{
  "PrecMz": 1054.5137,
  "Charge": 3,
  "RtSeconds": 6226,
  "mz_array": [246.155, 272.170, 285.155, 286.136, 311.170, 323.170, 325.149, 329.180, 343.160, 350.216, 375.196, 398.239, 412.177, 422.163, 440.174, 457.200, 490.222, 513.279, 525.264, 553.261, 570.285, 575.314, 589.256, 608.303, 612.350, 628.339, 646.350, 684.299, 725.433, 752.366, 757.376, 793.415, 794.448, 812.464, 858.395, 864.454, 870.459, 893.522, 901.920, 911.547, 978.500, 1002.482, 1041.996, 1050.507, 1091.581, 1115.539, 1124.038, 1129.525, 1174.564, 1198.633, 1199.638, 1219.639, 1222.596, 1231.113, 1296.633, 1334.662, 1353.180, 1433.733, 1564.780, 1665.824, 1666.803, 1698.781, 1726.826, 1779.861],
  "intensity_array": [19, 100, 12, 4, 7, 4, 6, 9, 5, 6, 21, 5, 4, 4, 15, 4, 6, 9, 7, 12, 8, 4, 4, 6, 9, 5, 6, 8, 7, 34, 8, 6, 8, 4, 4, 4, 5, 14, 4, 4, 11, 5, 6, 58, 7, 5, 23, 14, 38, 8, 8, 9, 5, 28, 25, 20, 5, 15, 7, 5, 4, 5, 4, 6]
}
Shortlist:
- GDLGNLMLTFPSLSPDAFRPWINEDEAR | confident
Theoretical neutral mass: 3160.5288 Da | Error: -3.0 ppm | Bonds covered: 15 of 27 | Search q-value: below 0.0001 | Protein: ATP-binding protein (NITMOv2_0506, A0A0K2G8N2) | Protein positions: 90-117 | Measured neutral mass: 3160.519 Da
Interpreted peaks:
246.16	y(2)
375.20	y(3)
490.22	y(4)
1129.53	y(9)
752.37	y(12)^2
858.40	y(14)^2
901.92	y(15)^2
1050.51	y(18)^2
1124.04	y(19)^2
1174.56	y(20)^2
1231.11	y(21)^2
1296.63	y(22)^2
1353.18	y(23)^2
286.14	b(3)
343.16	b(4)
457.20	b(5)
570.29	b(6)
1698.78	y(14)-NH3
1042.00	y(18)-NH3^2
1115.54	y(19)-NH3^2
1222.60	y(21)-NH3^2
325.15	b(4)-H2O
440.17	b(5)-NH3
553.26	b(6)-NH3
684.30	b(7)-NH3
285.16	internal-LGN
398.24	internal-LGNL

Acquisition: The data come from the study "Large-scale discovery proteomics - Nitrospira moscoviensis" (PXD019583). Organism: Nitrospira moscoviensis. The sample: run type: fraction series; strain: M-1; genome: NZ_CP011801.1; material: cells; medium: NOB mineral salts medium with nitrite; setting: membrane bioreactor, steady state; extract: soluble protein fraction, high pH reversed-phase fractionated; fraction: high pH fraction 8. Proteolysis was carried out with trypsin. Instrument | Q Exactive.